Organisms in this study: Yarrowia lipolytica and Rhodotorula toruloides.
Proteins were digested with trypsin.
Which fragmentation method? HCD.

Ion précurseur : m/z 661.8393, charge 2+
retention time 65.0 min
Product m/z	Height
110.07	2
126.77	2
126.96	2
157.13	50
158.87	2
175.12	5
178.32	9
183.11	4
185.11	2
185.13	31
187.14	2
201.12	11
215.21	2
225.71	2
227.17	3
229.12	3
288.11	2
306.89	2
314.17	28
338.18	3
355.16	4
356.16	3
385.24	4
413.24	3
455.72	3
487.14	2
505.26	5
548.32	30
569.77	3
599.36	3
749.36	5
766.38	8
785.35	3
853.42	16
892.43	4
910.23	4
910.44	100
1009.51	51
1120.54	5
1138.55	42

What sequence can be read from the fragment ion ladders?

The precursor, m/z 661.8393 with charge state 2+, has neutral mass 1321.664 Da.

y series read C-terminus first; origin at water plus a proton (19.018):
y1 175.12: +156.10 = R
y2 338.18: +163.06 = Y
y4 548.32: +210.14 = a gap consistent with L/I + P
y? 766.38: +218.06 = a gap consistent with A + M(+15.99), or M + S
y? 853.42: +87.04 = S
y? 910.44: +57.02 = G
y? 1009.51: +99.07 = V
y? 1138.55: +129.04 = E
Last y ion to whole peptide (MH+): 184.12 = a gap consistent with A + L/I

b series | from N-terminus | start H+ (1.007):
b2 185.13: +184.12 = a gap consistent with A + L/I
b3 314.17: +129.04 = E
b4 413.24: +99.07 = V

Combined: <184.12>EVGS<218.06><210.14>YR. These steps give only the mass of each gap.

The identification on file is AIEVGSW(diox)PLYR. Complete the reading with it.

184.12 Da is AI, whose residues add up to 184.121.
218.06 Da is W(diox), whose residues add up to 218.069.
210.14 Da is PL, whose residues add up to 210.137.
The peptide's calculated mass is 1321.667 Da.

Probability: 0.90
Assigned peaks:
mz,ion
157.13,a2
175.12,y1
185.13,b2
201.12,int(EV-CO)
229.12,int(EV)
314.17,b3
338.18,y2
385.24,a4
413.24,b4
455.72,y7++
505.26,y8++
548.32,y4
569.77,y9++
749.36,y5-NH3
766.38,y5
853.42,y6
892.43,y7-H2O
910.44,y7
1009.51,y8
1120.54,y9-H2O
1138.55,y9